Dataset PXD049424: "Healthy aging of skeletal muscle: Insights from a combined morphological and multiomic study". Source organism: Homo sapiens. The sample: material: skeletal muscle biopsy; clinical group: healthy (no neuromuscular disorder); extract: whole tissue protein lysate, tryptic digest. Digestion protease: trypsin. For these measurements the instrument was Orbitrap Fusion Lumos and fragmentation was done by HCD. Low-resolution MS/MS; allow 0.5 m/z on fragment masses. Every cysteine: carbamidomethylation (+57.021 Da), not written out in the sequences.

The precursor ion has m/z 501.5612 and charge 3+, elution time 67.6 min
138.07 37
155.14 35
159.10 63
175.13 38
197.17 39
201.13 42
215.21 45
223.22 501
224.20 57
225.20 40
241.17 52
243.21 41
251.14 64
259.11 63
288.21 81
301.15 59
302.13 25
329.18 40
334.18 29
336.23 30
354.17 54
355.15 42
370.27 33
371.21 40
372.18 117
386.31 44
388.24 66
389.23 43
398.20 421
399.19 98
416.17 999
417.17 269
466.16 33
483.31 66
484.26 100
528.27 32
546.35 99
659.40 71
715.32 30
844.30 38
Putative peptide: no reliable match
Measured neutral mass: 1501.662 Da